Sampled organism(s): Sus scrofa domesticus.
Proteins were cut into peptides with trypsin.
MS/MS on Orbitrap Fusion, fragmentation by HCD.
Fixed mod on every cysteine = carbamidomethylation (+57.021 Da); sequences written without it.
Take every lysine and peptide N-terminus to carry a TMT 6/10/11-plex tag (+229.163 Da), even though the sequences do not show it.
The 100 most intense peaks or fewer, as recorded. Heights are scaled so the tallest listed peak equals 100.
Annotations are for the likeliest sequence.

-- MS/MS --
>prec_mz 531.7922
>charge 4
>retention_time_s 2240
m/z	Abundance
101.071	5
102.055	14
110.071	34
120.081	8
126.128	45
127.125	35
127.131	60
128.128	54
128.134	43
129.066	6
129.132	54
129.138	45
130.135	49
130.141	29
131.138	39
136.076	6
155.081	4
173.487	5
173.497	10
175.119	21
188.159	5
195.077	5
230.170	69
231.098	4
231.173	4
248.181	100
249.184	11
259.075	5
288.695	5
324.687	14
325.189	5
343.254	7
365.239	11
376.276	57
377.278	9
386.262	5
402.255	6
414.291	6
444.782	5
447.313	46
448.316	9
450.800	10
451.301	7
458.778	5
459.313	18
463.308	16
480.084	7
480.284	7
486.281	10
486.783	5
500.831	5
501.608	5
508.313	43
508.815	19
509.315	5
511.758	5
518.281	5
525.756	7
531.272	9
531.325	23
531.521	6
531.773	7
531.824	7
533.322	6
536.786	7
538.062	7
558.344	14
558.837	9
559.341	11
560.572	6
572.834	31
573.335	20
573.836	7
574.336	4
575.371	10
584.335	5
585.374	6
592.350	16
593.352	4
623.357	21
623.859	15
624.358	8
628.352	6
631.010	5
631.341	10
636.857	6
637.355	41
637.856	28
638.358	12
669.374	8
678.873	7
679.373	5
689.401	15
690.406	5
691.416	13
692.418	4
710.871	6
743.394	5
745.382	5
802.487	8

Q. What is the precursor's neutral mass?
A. Neutral mass = 4 × (m/z − 1.00728) = 2123.140 Da.

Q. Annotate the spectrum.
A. y1+ = 376.276 | y2+ = 447.313 | y3+ = 575.371 | b1+ = 343.254 | b2+ = 414.291 | b4++ = 450.800 | b5++ = 508.313 | b6++ = 572.834 | b7++ = 637.355 | b8++ = 710.871 | y3-NH3+ = 558.344 | b7-H2O++ = 628.352 | imm(Q) = 101.071 | imm(E) = 102.055 | whole tag = 230.170 | tag reporter = 126.128 | tag reporter = 127.125 | tag reporter = 127.131 | tag reporter = 128.128 | tag reporter = 128.134 | tag reporter = 129.132 | tag reporter = 129.138 | tag reporter = 130.135 | tag reporter = 130.141 | tag reporter = 131.138 | whole tag isotope = 231.173 | y1+ isotope = 377.278 | y2+ isotope = 448.316 | b4++ isotope = 451.301 | b5++ isotope = 508.815 | b5++ 2nd isotope = 509.315 | b6++ isotope = 573.335 | b6++ 2nd isotope = 573.836 | b6++ 3rd isotope = 574.336 | b7++ isotope = 637.856 | b7++ 2nd isotope = 638.358

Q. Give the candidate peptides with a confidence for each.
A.
1. LAEKDEEM(ox)EQAK, probability 99%

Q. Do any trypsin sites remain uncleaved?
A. Yes, 1; the enzyme did not cut after K4.